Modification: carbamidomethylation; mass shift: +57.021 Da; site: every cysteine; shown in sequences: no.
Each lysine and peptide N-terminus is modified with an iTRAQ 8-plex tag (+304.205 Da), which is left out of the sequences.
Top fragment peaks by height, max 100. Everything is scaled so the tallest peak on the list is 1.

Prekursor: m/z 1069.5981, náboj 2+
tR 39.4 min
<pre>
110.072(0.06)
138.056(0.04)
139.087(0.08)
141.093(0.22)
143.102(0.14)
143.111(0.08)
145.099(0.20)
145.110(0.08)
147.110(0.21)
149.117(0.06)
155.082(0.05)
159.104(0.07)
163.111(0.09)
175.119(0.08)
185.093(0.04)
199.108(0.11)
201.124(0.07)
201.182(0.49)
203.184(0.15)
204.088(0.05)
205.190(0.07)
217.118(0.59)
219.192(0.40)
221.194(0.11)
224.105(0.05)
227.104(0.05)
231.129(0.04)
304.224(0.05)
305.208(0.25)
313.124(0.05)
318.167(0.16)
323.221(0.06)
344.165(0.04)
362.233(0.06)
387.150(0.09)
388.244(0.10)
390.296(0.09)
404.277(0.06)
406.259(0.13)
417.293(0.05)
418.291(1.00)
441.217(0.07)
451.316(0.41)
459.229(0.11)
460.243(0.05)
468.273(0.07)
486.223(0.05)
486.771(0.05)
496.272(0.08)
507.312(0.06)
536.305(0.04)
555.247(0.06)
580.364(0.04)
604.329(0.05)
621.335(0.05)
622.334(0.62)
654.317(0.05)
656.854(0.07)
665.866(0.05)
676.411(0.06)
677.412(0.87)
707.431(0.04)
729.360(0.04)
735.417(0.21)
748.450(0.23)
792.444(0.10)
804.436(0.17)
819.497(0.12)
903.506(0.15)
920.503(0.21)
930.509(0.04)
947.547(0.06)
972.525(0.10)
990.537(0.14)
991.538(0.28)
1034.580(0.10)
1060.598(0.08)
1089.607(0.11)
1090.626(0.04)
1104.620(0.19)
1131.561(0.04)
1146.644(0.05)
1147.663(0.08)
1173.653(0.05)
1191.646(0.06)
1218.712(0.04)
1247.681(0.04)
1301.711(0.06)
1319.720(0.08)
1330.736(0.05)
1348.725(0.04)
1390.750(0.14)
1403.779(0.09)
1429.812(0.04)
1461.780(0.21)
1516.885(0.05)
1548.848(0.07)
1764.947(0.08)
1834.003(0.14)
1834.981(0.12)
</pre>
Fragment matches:
451.316,y1+
580.364,y2+
677.412,y3+
748.450,y4+
819.497,y5+
947.547,y6+
1034.580,y7+
1147.663,y8+
1218.712,y9+
1403.779,y11+
1516.885,y12+
406.259,b1+
507.312,b2+
622.334,b3+
735.417,b4+
792.444,b5+
920.503,b6+
991.538,b7+
1104.620,b8+
1191.646,b9+
1319.720,b10+
1390.750,b11+
1461.780,b12+
930.509,y6-NH3+
604.329,b3-H2O+
1173.653,b9-H2O+
1301.711,b10-H2O+
1060.598,p-H2O++
Match: TTDIGQALSQAAPEK
P(correct): 0.99
Chemical formula: C78[13C]14H156N24[15N]2O31
Error: -1.1 ppm
Share of listed intensity explained: 37%
Protein match: Prostaglandin reductase 1 (C7M84_006549, A0A423TER0)
Organism: Penaeus vannamei
Observed mass: 2137.182 Da
Order not fixed by the main ion series: none

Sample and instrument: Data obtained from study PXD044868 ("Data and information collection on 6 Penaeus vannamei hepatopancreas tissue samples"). The sample material stems from Penaeus vannamei. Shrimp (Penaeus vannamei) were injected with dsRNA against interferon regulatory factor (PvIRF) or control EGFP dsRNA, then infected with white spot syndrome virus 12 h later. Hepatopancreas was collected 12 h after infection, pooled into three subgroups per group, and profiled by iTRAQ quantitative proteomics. Conditions of this sample: material: hepatopancreas; treatment: white spot syndrome virus infection; time: 12 h post infection. The peptides result from digestion with trypsin. The data come from Q Exactive HF.